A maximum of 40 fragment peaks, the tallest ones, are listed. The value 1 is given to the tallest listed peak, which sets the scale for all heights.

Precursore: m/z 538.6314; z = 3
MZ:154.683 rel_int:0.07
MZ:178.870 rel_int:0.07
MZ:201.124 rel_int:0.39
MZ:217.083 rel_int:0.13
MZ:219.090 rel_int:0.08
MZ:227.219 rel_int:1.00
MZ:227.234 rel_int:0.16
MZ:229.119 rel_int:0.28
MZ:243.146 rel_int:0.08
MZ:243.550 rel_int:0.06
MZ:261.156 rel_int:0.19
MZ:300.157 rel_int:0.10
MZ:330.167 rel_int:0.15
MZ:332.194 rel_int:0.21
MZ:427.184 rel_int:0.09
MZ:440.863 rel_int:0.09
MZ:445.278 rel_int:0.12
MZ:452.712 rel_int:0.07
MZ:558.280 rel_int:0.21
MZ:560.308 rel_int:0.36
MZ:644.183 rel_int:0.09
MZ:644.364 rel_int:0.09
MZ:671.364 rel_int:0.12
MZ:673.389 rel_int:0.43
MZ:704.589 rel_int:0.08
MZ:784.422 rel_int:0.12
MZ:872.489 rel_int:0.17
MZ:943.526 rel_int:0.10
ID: LDLSELAAQIDLANK
Assignment confidence: 0.99
Elemental formula: C70H120N18O25 | Calculated mass: 1612.8672 Da | Matched intensity: 62% | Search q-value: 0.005 | Source protein: Myosin-9a isoform X1 (myh9a, A0A8M2BD16) | Taxon: Danio rerio | Neutral mass: 1612.872 Da | Cleavage: one end was not made by the enzyme
Fragment assignments:
| m/z | ion |
|---|---|
| 201.124 | a2 |
| 217.083 | internal SE |
| 229.119 | b2 |
| 243.146 | y2-H2O |
| 261.156 | y2 |
| 300.157 | internal DLA |
| 330.167 | internal LSE |
| 332.194 | y3 |
| 445.278 | y4 |
| 558.280 | b5 |
| 560.308 | y5 |
| 671.364 | b6 |
| 673.389 | y6 |
| 784.422 | y7-NH3 |
| 872.489 | y8 |
| 943.526 | y9 |

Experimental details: The sample comes from Danio rerio. The proteins were cleaved with trypsin. Method used for fragmentation: HCD.